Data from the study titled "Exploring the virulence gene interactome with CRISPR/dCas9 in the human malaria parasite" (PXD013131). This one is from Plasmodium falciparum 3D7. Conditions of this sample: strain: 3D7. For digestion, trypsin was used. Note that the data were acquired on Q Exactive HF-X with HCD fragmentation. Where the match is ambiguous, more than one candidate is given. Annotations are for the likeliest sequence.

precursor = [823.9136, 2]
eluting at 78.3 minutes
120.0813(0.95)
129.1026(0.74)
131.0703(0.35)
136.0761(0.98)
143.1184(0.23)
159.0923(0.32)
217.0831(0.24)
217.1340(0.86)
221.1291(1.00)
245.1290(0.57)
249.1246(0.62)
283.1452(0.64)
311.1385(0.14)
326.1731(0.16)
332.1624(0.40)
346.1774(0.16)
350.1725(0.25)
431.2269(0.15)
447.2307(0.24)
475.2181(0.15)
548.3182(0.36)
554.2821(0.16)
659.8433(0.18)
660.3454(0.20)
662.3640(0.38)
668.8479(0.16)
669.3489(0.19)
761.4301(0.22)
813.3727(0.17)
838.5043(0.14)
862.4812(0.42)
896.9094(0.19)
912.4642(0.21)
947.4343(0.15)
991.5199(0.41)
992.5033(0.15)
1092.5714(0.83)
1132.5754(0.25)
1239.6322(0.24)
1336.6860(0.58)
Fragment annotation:
120.0813	immonium F
136.0761	immonium Y
217.1340	int(PF-CO)
221.1291	int(FT-CO)
245.1290	int(PF)
249.1246	int(FT)
283.1452	a2
311.1385	b2
346.1774	int(PFT)
475.2181	int(PFTE)
548.3182	y4
659.8433	y11-H2O++
660.3454	y11-H2O++ 13C
662.3640	y5
668.8479	y11++
669.3489	y11++ 13C
761.4301	y6
862.4812	y7
991.5199	y8
1092.5714	y9
1239.6322	y10
1336.6860	y11
Peptide candidates:
1) FYPFTETVNPYLR, 0.99
Mods: none
Molecular formula: C80H111N17O21
Calculated mass: 1645.8140 Da
Bond coverage: 8 of 12
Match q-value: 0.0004
Source protein: Uncharacterized J domain-containing protein PF3D7_1401100 (PF14_0013, Q8IM77)
Location: 380-392
Taxon: Plasmodium falciparum
Neutral mass: 1645.813 Da
Stretches of unproven order: F1-Y2, P10-R13